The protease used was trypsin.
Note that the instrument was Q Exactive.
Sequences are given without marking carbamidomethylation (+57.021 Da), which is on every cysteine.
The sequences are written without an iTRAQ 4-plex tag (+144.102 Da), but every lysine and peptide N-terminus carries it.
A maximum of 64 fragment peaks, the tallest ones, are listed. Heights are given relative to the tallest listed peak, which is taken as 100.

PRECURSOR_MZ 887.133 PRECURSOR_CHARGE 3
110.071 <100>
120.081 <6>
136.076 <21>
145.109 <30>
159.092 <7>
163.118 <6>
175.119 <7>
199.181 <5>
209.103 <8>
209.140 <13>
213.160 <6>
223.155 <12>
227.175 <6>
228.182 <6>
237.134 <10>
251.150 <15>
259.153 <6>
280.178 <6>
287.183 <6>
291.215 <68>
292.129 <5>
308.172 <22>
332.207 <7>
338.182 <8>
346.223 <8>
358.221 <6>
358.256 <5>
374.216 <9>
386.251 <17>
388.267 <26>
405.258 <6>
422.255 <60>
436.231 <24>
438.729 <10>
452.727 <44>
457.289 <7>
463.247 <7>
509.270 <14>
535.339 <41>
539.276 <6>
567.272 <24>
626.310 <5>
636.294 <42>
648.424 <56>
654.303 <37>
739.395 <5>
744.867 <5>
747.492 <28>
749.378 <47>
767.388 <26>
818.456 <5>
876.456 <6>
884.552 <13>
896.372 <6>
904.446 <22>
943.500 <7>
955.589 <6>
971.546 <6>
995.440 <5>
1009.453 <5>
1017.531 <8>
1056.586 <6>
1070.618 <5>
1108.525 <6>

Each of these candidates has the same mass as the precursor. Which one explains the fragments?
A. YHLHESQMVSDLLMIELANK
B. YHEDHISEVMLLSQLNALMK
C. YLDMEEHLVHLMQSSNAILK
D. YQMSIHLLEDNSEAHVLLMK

Candidate D. b and y ion matches: 3 for A, 4 for B, 2 for C and 17 for D.

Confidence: 99%
Fragment matches: 291.215 y1; 422.255 y2; 535.339 y3; 648.424 y4; 747.492 y5; 884.552 y6; 955.589 y7; 308.172 b1; 436.231 b2; 567.272 b3; 654.303 b4; 767.388 b5; 904.446 b6; 452.727 b6^2; 1017.531 b7; 509.270 b7^2; 744.867 b11^2; 636.294 b4-H2O; 749.378 b5-H2O; 280.178 a1; 539.276 a3; 626.310 a4; 739.395 a5; 876.456 a6; 199.181 int(LL-CO); 209.103 int(AH); 209.140 int(HV-CO); 213.160 int(VL); 223.155 int(IH-CO); 227.175 int(LL); 237.134 int(HV); 251.150 int(IH); 338.182 int(SIH); 110.071 Imm-H; 136.076 Imm-Y; 145.109 tag ion